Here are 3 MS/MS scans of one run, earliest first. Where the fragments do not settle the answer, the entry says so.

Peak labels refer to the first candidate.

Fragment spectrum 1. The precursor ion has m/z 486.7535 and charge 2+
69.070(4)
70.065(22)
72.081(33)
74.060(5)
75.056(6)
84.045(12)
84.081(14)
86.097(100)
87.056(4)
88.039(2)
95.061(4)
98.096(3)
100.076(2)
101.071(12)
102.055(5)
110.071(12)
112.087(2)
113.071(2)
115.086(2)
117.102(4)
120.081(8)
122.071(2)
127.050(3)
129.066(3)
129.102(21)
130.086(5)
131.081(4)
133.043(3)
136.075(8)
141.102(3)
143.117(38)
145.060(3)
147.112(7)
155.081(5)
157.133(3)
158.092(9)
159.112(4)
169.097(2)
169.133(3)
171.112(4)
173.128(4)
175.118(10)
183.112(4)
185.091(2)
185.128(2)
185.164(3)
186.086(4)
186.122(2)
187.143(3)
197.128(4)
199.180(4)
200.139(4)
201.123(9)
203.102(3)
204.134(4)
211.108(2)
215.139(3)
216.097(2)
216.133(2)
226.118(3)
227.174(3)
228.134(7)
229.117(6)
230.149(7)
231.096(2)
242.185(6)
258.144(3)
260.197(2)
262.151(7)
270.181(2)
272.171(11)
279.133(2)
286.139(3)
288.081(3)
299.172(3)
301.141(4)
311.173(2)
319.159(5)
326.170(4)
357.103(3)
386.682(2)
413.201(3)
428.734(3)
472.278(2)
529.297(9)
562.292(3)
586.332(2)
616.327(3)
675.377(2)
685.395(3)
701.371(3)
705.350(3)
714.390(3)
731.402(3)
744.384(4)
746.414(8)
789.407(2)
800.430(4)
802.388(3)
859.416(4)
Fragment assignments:
147.11	y(1) +K
319.16	y(2) +D[Carbamidomethyl]
529.30	y(4) +PL
616.33	y(5) +S
744.38	y(7) +GA
859.42	y(8) +D
229.12	b(2) +ID
286.14	b(3) +G
129.10	y(1)-H2O
130.09	y(1)-NH3
211.11	b(2)-H2O
201.12	a(2)
258.14	a(3)
216.10	internal GAS
70.07	immonium P
84.08	immonium K-NH3
86.10	immonium L/I
88.04	immonium D
Best match: IDGASPLD[Carbamidomethyl]K, probability 75% / something else, probability 25%

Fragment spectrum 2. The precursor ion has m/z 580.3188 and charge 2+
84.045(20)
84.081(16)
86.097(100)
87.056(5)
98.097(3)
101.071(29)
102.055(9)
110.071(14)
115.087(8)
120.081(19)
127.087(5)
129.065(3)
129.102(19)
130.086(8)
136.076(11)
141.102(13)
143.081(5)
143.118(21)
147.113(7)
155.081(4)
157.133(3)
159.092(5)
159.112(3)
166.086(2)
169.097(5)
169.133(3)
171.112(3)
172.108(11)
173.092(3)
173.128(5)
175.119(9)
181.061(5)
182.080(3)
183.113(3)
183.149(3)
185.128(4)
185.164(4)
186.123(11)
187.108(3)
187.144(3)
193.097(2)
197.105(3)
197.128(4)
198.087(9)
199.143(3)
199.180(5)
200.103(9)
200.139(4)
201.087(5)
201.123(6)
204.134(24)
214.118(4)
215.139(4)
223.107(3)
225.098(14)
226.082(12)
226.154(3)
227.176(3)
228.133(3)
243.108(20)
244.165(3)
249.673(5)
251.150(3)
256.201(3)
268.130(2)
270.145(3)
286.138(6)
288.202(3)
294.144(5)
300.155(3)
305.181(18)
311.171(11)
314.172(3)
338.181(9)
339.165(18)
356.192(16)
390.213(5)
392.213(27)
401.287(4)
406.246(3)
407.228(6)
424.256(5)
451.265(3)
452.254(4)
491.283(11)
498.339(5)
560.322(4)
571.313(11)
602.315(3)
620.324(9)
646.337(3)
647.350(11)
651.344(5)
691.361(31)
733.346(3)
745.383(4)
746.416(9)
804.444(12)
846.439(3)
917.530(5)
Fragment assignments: no assignments
Best match: no peptide assigned

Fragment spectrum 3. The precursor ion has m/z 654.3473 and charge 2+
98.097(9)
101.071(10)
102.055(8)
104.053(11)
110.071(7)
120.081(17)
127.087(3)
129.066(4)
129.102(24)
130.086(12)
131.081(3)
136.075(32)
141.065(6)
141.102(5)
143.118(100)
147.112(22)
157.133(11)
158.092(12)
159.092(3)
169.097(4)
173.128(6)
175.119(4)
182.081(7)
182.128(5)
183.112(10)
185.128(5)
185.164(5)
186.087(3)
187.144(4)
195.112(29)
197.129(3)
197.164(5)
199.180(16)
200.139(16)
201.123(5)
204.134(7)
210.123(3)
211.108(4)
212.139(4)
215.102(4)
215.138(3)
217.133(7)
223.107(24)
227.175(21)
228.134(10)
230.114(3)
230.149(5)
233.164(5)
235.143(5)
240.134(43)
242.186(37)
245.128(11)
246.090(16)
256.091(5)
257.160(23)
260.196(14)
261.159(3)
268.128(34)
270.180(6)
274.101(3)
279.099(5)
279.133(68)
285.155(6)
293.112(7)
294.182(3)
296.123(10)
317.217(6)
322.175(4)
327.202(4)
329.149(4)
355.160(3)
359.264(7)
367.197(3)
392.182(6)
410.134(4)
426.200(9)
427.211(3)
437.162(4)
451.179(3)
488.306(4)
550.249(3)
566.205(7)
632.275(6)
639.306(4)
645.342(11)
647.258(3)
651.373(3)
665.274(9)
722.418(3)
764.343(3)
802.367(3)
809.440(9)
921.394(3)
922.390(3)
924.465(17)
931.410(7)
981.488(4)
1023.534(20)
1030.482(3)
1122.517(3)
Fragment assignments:
147.11	y(1) +K
260.20	y(2) +I
359.26	y(3) +V
488.31	y(4) +E
651.37	y(5) +Y
809.44	y(7) +SA
924.47	y(8) +D
1023.53	y(9) +V
186.09	b(1) +[Carbamidomethyl]-Q
285.16	b(2) +V
129.10	y(1)-H2O
130.09	y(1)-NH3
242.19	y(2)-H2O
268.13	b(2)-NH3
367.20	b(3)-NH3
639.31	b(6)-H2O
802.37	b(7)-H2O
931.41	b(8)-H2O
1030.48	b(9)-H2O
158.09	a(1)
257.16	a(2)
645.34	parent-H2O++
256.09	internal DSA-H2O
274.10	internal DSA
392.18	internal YEV
451.18	internal SAYE
101.07	immonium Q
102.06	immonium E
136.08	immonium Y
Best match: [Carbamidomethyl]-QVVDSAYEVIK, probability 75% / something else, probability 25%

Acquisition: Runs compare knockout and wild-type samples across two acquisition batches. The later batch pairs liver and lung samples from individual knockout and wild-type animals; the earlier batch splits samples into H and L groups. Recorded for this sample: material: liver. Proteolysis was carried out with trypsin. These are HCD spectra.